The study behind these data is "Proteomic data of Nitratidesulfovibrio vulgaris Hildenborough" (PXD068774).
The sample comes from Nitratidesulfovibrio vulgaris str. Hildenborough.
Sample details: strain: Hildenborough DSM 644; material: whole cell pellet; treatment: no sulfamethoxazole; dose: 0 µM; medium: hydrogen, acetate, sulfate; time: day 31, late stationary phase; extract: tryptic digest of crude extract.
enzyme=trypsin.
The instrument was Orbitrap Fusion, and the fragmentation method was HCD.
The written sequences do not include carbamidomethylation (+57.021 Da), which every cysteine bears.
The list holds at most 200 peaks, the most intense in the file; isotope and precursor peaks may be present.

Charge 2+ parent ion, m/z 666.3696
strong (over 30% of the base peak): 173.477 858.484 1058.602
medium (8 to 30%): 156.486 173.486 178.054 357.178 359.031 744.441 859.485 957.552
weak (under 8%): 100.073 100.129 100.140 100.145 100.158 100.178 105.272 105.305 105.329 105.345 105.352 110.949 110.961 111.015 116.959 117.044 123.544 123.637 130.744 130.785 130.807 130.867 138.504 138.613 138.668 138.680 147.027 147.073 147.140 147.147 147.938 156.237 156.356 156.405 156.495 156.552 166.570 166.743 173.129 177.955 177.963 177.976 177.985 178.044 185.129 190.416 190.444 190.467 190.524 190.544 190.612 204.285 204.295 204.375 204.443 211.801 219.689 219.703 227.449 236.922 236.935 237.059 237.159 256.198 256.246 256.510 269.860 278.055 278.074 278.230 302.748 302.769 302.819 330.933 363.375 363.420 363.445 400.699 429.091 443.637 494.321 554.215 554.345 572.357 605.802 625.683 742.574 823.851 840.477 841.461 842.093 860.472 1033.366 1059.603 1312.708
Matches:
1. SSVTVNTAAALAAR (very likely)
Mods: none | Monoisotopic mass: 1330.7205 Da | Intensity explained: 22% | Cleavages seen: 5 of 13 | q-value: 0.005 | Source protein: Iron-sulfur cluster carrier protein (DVU_1847, Q72AZ3) | Residues: 52-65 | Precursor neutral mass: 1330.725 Da | Order not fixed by the main ion series: S1-V3, T7-A8, A9-R14
Peak annotations:
ion	m/z
y6	572.36
y8	744.44
y9	858.48
y10	957.55
y11	1058.60
y9-H2O	840.48
y9-NH3	841.46
b4-H2O	357.18
y9 M+1	859.49
y11 M+1	1059.60